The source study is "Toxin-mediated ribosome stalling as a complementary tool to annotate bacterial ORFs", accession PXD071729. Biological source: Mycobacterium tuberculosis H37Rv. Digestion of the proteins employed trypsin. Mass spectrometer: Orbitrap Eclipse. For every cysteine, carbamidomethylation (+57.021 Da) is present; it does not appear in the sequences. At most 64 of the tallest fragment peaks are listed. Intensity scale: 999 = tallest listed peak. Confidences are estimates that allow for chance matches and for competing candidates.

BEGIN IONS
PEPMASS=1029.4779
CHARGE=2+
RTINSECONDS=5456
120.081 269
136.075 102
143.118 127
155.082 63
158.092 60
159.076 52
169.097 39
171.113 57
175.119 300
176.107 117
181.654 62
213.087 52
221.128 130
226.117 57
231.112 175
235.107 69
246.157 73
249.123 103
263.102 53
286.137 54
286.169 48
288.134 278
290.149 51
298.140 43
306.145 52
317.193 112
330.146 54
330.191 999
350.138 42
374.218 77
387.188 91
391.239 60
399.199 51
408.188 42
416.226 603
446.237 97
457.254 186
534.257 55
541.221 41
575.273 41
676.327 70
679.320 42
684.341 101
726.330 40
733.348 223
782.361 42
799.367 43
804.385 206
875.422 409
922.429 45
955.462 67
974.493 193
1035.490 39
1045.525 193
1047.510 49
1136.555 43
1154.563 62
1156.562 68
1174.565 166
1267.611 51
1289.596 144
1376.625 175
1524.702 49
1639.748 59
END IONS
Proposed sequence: FTGIDFSDEAVAAGTEEAAR at M+1, high
Formula: C88H133N23O34; Calculated monoisotopic mass: 2055.9385 Da; Explained intensity: 54%; Backbone bonds with an ion: 17 of 19; Observed mass: 2056.941 Da (M+1 peak)
Fragment matches: 175.119 (y1 +R), 246.157 (y2 +A), 317.193 (y3 +A), 446.237 (y4 +E), 575.273 (y5 +E), 676.327 (y6 +T), 733.348 (y7 +G), 804.385 (y8 +A), 875.422 (y9 +A), 974.493 (y10 +V), 1045.525 (y11 +A), 1174.565 (y12 +E), 1289.596 (y13 +D), 1376.625 (y14 +S), 249.123 (b2 +FT), 306.145 (b3 +G), 534.257 (b5 +ID), 158.092 (y1-NH3), 1156.562 (y12-H2O), 231.112 (b2-H2O), 288.134 (b3-H2O), 221.128 (a2), 143.118 (int. GI-CO), 159.076 (int. TG), 171.113 (int. GI), 235.107 (int. FS), 263.102 (int. DF), 286.137 (int. GID), 387.188 (int. TGID), 120.081 (immonium F)